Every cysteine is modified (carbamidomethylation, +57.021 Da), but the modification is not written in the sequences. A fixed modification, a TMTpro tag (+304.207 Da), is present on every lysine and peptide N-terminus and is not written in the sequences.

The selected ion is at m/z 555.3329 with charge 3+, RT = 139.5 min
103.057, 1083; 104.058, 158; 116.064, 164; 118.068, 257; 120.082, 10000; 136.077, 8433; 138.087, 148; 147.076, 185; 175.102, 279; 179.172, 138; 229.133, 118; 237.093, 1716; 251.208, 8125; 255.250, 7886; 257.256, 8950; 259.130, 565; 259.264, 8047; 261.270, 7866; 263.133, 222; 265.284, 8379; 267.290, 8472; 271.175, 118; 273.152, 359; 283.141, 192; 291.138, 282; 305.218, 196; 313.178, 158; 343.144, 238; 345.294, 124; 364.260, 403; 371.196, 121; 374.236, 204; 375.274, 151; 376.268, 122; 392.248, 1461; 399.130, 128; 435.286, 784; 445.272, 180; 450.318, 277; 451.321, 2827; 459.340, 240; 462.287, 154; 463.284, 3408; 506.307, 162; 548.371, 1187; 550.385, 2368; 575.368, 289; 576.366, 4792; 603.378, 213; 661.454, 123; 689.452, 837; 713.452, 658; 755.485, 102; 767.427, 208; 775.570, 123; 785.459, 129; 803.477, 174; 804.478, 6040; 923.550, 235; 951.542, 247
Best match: SALLDFYVK
Confidence: 99%
PTMs: only the fixed ones | Elemental formula: C67[13C]14H128N12[15N]4O20 | Calculated mass: 1662.9842 Da | Error: -4.4 ppm | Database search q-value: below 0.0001 | Precursor neutral mass: 1662.977 Da
Annotation:
  120.082 immonium F
  136.077 immonium Y
  392.248 b1
  435.286 a2
  445.272 b2-H2O
  451.321 y1
  463.284 b2
  548.371 a3
  550.385 y2
  576.366 b3
  661.454 a4
  689.452 b4
  713.452 y3
  804.478 b5
  923.550 a6
  951.542 b6

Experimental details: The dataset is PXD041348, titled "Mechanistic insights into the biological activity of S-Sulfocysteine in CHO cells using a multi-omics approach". The sample originates from Cricetulus griseus. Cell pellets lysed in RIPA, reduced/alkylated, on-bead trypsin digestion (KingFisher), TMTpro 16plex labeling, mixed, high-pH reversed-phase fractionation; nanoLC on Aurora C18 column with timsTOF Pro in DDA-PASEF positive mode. The sample: run type: fraction series; strain: CHO-K1 GS; material: cells; extract: tryptic peptides, high pH reversed-phase fraction; fraction: fraction 4. enzyme=trypsin. Analysis was carried out on timsTOF Pro.